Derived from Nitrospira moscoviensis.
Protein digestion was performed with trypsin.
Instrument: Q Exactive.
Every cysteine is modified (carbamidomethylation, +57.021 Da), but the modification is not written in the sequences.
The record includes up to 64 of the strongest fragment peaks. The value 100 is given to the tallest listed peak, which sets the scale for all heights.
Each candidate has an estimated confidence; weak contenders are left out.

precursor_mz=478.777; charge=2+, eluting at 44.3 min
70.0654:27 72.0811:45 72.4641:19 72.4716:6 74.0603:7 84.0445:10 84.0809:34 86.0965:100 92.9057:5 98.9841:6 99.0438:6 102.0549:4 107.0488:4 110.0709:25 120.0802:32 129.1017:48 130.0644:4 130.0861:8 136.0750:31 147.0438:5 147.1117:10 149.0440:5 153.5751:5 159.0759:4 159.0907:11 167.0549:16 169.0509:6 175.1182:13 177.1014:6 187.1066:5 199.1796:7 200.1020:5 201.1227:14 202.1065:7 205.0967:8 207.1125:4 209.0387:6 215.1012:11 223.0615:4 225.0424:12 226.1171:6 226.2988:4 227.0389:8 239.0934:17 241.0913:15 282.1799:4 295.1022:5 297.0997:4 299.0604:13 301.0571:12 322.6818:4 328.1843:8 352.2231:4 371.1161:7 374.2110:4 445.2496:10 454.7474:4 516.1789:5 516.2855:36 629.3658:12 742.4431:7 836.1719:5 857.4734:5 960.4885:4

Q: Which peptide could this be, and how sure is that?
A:
1. VDLLAAAQR	99%

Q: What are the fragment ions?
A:
  175.1182 y1 +R
  374.2110 y3 +AQ
  445.2496 y4 +A
  516.2855 y5 +A
  629.3658 y6 +L
  742.4431 y7 +L
  857.4734 y8 +D
  215.1012 b2 +VD
  328.1843 b3 +L
  187.1066 a2
  72.0811 immonium V
  84.0445 immonium Q-NH3
  86.0965 immonium L/I

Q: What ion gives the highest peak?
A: That peak, m/z 86.0965, is immonium L/I: the immonium ion of leucine or isoleucine.

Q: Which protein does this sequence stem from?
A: Chaperone protein DnaJ (dnaJ, A0A0K2GHP4), residues 336 to 344.

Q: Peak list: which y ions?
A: y1, y3, y4, y5, y6, y7 and y8.